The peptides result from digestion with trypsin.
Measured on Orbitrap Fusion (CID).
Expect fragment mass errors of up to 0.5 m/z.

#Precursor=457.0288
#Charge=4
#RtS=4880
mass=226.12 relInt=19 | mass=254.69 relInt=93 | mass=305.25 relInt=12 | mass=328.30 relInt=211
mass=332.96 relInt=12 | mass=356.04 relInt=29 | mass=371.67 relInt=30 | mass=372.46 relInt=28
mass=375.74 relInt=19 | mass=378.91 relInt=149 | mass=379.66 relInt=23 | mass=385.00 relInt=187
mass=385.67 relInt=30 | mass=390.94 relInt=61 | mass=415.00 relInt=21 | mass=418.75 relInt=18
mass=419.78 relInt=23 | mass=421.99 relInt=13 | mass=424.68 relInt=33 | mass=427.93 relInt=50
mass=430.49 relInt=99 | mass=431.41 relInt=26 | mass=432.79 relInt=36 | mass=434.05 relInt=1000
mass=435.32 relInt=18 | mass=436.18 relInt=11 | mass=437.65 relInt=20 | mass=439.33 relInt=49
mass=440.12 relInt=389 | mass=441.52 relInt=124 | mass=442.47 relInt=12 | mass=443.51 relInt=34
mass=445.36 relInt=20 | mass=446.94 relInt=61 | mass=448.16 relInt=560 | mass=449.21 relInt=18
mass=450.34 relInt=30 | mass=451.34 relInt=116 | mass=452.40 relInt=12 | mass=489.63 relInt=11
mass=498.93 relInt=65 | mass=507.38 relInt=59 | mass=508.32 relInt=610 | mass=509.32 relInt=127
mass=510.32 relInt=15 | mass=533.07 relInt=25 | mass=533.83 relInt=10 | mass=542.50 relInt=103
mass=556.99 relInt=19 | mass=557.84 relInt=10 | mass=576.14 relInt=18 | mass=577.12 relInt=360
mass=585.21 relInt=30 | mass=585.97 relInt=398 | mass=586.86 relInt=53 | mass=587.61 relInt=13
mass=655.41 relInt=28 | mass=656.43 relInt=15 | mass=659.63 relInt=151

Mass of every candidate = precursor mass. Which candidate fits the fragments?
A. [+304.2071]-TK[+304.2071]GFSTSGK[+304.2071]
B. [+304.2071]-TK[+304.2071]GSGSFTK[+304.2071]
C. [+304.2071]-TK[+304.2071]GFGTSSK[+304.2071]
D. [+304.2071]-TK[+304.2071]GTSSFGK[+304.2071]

Choose D, [+304.2071]-TK[+304.2071]GTSSFGK[+304.2071]. Matched b and y ions by option: 7 for A, 5 for B, 4 for C and 14 for D.

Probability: 99%
Interpreted peaks: 508.32 is y2; 448.16 is b3++; 585.97 is b6++; 577.12 is b6-H2O++; 328.30 is y3++; 659.63 is b7++; 509.32 is y2 isotope; 451.34 is y1; 542.50 is b5++; 254.69 is y2++; 498.93 is b4++; 655.41 is y3; 656.43 is y3 isotope; 452.40 is y1 isotope